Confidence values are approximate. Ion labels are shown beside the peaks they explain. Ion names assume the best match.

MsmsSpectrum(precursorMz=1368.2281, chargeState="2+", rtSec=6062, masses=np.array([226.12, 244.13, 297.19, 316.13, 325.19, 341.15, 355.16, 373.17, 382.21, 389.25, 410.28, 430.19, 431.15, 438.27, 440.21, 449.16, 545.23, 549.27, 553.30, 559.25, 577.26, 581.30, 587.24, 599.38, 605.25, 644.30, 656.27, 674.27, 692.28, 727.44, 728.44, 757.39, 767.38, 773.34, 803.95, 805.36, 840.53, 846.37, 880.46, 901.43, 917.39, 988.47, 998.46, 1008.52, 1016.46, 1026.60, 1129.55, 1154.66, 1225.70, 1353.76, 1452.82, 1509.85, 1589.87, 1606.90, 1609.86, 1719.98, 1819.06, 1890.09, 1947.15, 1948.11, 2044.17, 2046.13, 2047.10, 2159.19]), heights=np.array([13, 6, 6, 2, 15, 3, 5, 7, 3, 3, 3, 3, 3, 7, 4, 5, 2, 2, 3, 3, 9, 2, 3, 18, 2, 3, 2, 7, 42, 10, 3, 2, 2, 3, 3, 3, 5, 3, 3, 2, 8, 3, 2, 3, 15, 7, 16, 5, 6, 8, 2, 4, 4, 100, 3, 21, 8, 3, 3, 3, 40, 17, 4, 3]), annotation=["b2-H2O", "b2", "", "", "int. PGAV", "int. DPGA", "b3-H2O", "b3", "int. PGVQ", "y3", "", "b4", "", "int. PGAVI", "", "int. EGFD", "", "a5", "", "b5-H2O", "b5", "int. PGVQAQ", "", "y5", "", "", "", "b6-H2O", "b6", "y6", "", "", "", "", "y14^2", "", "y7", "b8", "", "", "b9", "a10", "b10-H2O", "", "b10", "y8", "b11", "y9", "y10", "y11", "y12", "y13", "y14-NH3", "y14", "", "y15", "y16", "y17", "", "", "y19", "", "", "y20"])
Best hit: DKEGFDPGAVIPGVQAQWIQPLTIR - 99%
PTMs: none | Chemical formula: C125H195N33O36 | Precursor mass error: -1.0 ppm | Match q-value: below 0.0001 | Observed mass: 2734.442 Da

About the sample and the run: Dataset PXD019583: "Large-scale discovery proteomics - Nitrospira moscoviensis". The sample was prepared from Nitrospira moscoviensis. Recorded for this sample: run type: fraction series; strain: M-1; genome: NZ_CP011801.1; material: cells; medium: NOB mineral salts medium with nitrite; setting: membrane bioreactor, steady state; extract: soluble protein fraction, high pH reversed-phase fractionated; fraction: high pH fraction 6. Digestion of the proteins employed trypsin. The instrument was Q Exactive.